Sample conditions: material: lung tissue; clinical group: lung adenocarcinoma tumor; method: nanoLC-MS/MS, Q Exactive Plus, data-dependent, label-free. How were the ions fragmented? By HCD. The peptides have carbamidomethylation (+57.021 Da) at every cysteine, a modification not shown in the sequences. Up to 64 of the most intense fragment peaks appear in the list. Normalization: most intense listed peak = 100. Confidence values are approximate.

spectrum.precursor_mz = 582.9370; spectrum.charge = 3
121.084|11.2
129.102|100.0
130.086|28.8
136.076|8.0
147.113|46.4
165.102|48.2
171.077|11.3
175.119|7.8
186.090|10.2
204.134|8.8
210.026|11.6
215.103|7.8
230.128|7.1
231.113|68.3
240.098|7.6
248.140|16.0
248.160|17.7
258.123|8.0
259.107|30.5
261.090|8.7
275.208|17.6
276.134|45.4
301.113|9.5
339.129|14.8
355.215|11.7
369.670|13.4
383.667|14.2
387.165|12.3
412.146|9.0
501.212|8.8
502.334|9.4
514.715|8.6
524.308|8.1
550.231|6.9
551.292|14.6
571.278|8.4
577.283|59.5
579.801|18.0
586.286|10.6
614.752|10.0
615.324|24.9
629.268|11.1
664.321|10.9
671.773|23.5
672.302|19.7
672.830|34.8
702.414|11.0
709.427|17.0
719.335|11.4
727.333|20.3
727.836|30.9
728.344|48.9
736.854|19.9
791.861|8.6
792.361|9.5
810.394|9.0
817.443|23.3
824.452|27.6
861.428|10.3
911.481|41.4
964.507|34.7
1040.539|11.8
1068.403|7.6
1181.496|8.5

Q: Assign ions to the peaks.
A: 147.11: y1 +K, 248.16: y2 +T, 524.31: y4 +YI, 709.43: y6 +GK, 355.22: y6(2+), 824.45: y7 +N(deam), 911.48: y8 +S, 586.29: y10(2+) +ME, 276.13: b2 +FQ, 129.10: y1-18, 130.09: y1-17, 577.28: y10-18(2+), 727.33: y13-18(2+), 258.12: b2-18, 259.11: b2-17, 387.17: b3-17, 248.14: a2, 301.11: internal QGD, 136.08: immonium Y, 727.84: y13-18(2+) 13C, 728.34: y13-18(2+) 13C2

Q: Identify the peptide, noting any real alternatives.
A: {"FQQGDMESN(deam)GKYITK": 0.99}

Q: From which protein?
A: Glucose-6-phosphate isomerase (GPI, P06744), residues 352 to 366.